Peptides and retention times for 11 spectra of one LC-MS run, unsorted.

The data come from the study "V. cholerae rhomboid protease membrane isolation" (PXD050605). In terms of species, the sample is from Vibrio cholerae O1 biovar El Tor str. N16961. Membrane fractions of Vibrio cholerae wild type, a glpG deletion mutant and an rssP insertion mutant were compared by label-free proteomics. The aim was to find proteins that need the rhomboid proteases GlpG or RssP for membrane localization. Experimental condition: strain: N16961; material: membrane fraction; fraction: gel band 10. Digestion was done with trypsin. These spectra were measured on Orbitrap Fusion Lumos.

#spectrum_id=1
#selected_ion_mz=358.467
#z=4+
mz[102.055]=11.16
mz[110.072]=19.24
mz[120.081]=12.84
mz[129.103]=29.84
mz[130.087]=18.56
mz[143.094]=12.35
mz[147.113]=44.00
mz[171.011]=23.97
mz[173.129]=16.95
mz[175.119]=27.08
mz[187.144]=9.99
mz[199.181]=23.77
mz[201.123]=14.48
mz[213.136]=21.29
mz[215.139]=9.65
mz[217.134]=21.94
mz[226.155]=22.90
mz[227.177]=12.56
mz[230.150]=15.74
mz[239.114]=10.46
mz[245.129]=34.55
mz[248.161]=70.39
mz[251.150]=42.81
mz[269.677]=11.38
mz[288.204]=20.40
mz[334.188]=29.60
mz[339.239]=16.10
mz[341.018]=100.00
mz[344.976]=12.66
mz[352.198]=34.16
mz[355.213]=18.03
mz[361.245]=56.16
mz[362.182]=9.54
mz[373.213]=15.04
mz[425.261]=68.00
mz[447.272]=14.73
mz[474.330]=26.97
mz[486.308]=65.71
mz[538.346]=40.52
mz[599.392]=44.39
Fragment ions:
y1: 175.119
y2: 288.204
y3: 425.261
y3++: 213.136
y4: 538.346
y4++: 269.677
b2: 251.150
b3: 352.198
b3-H2O: 334.188
b4-H2O: 447.272
imm E: 102.055
imm H: 110.072
Best candidate: IHTLVESLIHLR, probability 99%
Eluted at 22.2 min

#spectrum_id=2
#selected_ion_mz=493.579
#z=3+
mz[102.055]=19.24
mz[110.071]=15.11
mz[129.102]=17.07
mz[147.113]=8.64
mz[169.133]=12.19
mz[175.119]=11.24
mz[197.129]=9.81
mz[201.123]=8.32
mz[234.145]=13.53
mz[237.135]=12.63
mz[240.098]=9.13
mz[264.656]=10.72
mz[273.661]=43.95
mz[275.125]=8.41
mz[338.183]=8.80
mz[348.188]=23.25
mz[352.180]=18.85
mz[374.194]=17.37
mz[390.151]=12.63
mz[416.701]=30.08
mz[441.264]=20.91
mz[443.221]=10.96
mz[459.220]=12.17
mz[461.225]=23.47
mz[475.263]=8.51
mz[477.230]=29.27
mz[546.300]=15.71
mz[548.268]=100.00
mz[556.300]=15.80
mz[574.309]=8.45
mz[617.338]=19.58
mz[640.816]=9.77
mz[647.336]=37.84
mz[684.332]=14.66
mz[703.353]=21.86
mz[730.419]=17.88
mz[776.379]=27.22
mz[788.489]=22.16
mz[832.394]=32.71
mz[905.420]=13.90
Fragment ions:
y1: 147.113
y2: 234.145
y3: 348.188
y4: 477.230
y5: 548.268
y6: 647.336
y7: 776.379
y8: 905.420
b2: 237.135
b3: 374.194
b4: 461.225
b5: 574.309
b6: 703.353
b6++: 352.180
b7: 832.394
b7++: 416.701
y1-H2O: 129.102
y4-H2O: 459.220
b5-H2O: 556.300
internal-SI: 201.123
internal-HH: 275.125
internal-HSI: 338.183
imm E: 102.055
imm H: 110.071
Best candidate: VHHSIEEVAENSK, probability 99%
Eluted at 13.6 min

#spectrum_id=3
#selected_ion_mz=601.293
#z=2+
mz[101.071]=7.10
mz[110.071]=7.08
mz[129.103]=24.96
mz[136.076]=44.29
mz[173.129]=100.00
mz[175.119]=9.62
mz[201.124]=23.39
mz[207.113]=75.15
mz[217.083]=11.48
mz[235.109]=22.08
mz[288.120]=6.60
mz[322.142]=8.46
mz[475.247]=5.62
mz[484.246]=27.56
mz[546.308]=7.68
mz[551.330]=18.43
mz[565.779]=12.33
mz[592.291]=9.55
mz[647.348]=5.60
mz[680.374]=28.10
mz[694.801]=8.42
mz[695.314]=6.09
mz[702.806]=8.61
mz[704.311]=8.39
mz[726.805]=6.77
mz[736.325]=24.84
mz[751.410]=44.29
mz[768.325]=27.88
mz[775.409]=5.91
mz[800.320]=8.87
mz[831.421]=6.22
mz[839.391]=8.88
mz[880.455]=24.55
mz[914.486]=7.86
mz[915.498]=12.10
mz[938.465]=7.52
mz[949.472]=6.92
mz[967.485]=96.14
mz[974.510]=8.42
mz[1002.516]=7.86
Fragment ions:
y4: 551.330
y5: 680.374
y6: 751.410
y7: 880.455
y8: 967.485
y8++: 484.246
y9++: 565.779
b2: 235.109
b3: 322.142
y1-H2O: 129.103
y8-H2O: 949.472
a2: 207.113
prec-H2O++: 592.291
internal-SE: 217.083
internal-SEA: 288.120
imm Y: 136.076
Best candidate: AYSEAETFRK, probability 99%
Eluted at 13.3 min

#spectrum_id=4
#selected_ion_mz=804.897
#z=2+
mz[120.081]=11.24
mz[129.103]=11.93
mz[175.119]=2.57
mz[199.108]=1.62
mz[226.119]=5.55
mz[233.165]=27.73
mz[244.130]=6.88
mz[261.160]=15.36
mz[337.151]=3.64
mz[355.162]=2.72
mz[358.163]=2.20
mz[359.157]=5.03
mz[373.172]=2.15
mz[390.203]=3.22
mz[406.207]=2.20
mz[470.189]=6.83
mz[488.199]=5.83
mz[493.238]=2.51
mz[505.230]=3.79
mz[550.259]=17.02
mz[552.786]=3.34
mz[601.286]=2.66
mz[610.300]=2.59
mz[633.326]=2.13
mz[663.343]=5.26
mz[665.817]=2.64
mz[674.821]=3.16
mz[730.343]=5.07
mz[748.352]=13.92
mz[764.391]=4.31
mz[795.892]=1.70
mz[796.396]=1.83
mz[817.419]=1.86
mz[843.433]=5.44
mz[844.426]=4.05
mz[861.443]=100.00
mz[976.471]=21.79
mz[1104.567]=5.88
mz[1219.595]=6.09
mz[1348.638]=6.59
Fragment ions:
y1: 175.119
y4: 406.207
y5: 493.238
y6: 550.259
y7: 663.343
y8: 764.391
y9: 861.443
y10: 976.471
y11: 1104.567
y11++: 552.786
y12: 1219.595
y12++: 610.300
y13: 1348.638
y13++: 674.821
b2: 261.160
b3: 390.203
b4: 505.230
b5: 633.326
b6: 748.352
y9-H2O: 843.433
b6-H2O: 730.343
b13-NH3++: 665.817
a2: 233.165
prec-H2O++: 795.892
internal-PT: 199.108
internal-DK: 244.130
internal-EDK-H2O: 355.162
internal-LED: 358.163
internal-DKD: 359.157
internal-EDK: 373.172
internal-EDKD: 488.199
imm F: 120.081
prec-H2O++ isotope: 796.396
Best candidate: FLEDKDPTIGSGSSR, probability 99%
Eluted at 15.8 min

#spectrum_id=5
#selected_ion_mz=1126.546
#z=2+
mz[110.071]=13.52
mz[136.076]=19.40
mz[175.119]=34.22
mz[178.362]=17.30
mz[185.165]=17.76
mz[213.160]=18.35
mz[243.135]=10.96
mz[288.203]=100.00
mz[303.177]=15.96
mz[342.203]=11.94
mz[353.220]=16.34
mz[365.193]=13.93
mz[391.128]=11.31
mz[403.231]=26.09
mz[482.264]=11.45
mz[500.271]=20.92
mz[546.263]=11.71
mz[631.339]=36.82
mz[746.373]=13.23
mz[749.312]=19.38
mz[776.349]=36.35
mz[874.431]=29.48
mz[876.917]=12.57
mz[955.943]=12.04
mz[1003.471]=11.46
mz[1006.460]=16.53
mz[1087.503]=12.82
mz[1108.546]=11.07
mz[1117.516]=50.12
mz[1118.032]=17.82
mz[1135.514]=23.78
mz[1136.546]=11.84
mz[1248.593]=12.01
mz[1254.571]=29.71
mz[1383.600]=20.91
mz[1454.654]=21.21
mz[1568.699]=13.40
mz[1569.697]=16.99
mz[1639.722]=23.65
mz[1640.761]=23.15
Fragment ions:
y1: 175.119
y2: 288.203
y3: 403.231
y5: 631.339
y6: 746.373
y8: 874.431
y9: 1003.471
y10: 1117.516
y11: 1254.571
y13: 1454.654
y14: 1568.699
y15: 1639.722
y16++: 876.917
y18++: 955.943
b2: 213.160
b3: 342.203
b5: 500.271
b5-H2O: 482.264
a2: 185.165
prec-NH3++: 1118.032
internal-LE: 243.135
imm H: 110.071
y14 isotope: 1569.697
Best candidate: VLESAIANAEHNEGADIDDLR, probability 99%
Eluted at 21.3 min

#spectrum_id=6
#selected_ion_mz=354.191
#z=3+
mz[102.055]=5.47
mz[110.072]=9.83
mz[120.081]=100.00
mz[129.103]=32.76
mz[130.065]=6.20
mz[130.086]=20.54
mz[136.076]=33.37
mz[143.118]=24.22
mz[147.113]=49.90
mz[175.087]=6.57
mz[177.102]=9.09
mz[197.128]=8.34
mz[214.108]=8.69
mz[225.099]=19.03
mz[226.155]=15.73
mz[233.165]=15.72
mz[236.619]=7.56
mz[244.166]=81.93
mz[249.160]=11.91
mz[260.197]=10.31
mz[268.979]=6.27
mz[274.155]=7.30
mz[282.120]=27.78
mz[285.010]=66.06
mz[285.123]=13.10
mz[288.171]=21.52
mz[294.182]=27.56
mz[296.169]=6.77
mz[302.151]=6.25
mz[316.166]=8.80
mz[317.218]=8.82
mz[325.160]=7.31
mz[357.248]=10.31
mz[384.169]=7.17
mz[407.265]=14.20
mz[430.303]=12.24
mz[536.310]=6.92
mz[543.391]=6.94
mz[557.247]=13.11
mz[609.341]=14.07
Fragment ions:
y1: 147.113
y2: 244.166
y3: 357.248
b2: 225.099
b3: 282.120
b6: 557.247
y1-H2O: 129.103
y1-NH3: 130.086
y2-H2O: 226.155
imm H: 110.072
imm F: 120.081
Best candidate: SHGAFGFIPK, probability 99%
Eluted at 19.2 min

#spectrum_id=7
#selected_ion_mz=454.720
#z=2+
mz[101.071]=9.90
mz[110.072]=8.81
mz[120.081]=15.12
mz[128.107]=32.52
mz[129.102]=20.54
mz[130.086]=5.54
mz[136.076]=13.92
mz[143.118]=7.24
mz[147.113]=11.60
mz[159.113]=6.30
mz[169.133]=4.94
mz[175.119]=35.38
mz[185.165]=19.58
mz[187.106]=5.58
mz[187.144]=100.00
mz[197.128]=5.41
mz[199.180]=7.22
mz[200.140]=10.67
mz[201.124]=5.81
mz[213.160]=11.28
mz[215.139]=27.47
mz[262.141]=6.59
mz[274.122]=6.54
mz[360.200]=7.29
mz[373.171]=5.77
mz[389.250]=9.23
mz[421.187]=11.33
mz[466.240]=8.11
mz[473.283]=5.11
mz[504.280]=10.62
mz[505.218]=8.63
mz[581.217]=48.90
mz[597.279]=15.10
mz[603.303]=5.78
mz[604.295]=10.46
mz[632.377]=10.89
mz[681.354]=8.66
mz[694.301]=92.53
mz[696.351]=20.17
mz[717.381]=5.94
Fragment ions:
y1: 175.119
y3: 421.187
y4: 581.217
y5: 694.301
b2: 215.139
b2-H2O: 197.128
a2: 187.144
internal-LC[Carbamidomethyl]: 274.122
Best candidate: TLLC[Carbamidomethyl]MDR, probability 98%
Eluted at 17.6 min

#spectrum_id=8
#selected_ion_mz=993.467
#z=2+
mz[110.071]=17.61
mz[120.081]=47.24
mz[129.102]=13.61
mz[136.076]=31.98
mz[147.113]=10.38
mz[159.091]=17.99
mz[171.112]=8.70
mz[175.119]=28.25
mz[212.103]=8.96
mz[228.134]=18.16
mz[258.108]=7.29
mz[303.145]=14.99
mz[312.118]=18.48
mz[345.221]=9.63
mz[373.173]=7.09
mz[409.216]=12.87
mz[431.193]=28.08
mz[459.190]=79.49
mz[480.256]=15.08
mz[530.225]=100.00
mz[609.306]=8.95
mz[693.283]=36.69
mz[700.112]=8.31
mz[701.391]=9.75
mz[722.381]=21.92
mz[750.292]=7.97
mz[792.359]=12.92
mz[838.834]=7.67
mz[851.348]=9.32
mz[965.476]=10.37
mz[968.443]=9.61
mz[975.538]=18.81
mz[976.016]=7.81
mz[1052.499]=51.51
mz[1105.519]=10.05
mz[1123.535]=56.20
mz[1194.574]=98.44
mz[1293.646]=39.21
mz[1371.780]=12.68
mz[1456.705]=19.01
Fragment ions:
y1: 175.119
y3: 409.216
y4: 480.256
y5: 609.306
y6: 722.381
y8: 965.476
y9: 1052.499
y10: 1123.535
y11: 1194.574
y12: 1293.646
y13: 1456.705
b3: 312.118
b4: 459.190
b5: 530.225
b6: 693.283
b7: 792.359
y10-H2O: 1105.519
a4: 431.193
internal-VA: 171.112
imm F: 120.081
imm Y: 136.076
Best candidate: [Gln->pyro-Glu]-QAEFAYVAASQDLEAAYR, probability 99%
Eluted at 24.3 min

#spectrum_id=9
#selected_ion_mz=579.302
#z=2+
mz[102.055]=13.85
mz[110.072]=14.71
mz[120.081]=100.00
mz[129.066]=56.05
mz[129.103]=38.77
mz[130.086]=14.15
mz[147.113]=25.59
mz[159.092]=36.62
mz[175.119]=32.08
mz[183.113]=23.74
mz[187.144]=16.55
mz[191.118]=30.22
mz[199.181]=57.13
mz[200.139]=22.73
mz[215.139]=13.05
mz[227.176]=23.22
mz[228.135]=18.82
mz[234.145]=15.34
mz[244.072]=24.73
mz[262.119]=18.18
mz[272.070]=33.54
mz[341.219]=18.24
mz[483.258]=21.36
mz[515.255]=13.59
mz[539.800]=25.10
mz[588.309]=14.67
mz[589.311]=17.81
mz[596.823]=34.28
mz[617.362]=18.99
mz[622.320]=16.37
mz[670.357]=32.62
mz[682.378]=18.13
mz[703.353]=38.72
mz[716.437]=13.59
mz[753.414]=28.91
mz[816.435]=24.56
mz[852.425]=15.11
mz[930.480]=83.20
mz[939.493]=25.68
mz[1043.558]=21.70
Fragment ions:
y1: 147.113
y2: 234.145
y6: 682.378
y7: 753.414
y8: 939.493
y1-H2O: 129.103
y1-NH3: 130.086
a2: 191.118
imm F: 120.081
imm W: 159.092
Best candidate: AFWATYAISK, probability 99%
Eluted at 22.1 min

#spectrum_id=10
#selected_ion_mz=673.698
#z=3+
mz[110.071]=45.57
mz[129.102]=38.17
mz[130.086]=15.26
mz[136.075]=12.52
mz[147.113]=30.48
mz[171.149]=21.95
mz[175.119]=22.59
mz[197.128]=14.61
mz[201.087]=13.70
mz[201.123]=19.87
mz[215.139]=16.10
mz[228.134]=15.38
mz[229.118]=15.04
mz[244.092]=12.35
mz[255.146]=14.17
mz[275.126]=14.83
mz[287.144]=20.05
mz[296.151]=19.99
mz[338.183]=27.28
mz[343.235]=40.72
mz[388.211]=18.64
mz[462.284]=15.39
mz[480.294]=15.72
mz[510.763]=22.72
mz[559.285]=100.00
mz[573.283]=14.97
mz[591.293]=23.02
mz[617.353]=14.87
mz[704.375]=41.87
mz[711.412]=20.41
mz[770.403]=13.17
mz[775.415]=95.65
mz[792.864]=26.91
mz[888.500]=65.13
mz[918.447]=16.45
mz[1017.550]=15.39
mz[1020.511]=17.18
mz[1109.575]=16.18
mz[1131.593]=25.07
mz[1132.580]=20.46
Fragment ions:
y1: 147.113
y3: 343.235
y4: 480.294
y5: 617.353
y9: 1017.550
b5: 591.293
b5++: 296.151
b6: 704.375
b7: 775.415
b7++: 388.211
b8: 888.500
b10: 1131.593
b14++: 770.403
y1-H2O: 129.102
y1-NH3: 130.086
y4-H2O: 462.284
b5-H2O: 573.283
b5-H2O++: 287.144
b7-CH4SO: 711.412
internal-PV: 197.128
internal-VT: 201.123
internal-TI: 215.139
internal-LN: 228.134
internal-NE: 244.092
internal-HH: 275.126
imm H: 110.071
Best candidate: RSM[Oxidation]VTIALNEGTLHHPVK, probability 99%
Eluted at 16.7 min

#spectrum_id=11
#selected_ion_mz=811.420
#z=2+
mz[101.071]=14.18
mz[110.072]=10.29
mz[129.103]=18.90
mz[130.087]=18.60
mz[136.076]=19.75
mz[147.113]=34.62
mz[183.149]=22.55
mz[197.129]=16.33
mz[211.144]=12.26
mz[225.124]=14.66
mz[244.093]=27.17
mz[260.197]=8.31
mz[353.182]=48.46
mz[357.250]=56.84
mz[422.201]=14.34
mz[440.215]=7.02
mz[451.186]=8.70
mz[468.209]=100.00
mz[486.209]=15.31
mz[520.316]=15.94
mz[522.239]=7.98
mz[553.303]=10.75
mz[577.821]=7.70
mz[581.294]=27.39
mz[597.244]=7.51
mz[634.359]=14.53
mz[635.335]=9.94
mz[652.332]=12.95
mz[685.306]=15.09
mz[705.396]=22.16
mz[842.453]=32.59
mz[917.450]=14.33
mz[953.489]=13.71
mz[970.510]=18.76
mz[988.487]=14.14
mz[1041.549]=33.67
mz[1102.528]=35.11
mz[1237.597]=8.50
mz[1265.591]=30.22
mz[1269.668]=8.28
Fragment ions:
y1: 147.113
y2: 260.197
y3: 357.250
y4: 520.316
y5: 634.359
y6: 705.396
y7: 842.453
y8: 970.510
y9: 1041.549
y10++: 577.821
y11: 1269.668
y11++: 635.335
b2: 225.124
b3: 353.182
b4: 468.209
b5: 581.294
b6: 652.332
b8: 917.450
b9: 988.487
b10: 1102.528
b11: 1265.591
y1-H2O: 129.103
y1-NH3: 130.087
y8-NH3: 953.489
b4-NH3: 451.186
a2: 197.129
a4: 440.215
a5: 553.303
a11: 1237.597
internal-PI-CO: 183.149
internal-PI: 211.144
internal-QD: 244.093
internal-HANY: 486.209
imm Q: 101.071
imm H: 110.072
imm Y: 136.076
Best candidate: [Gln->pyro-Glu]-QLQDLAQHANYPIK, probability 99%
Eluted at 21.6 min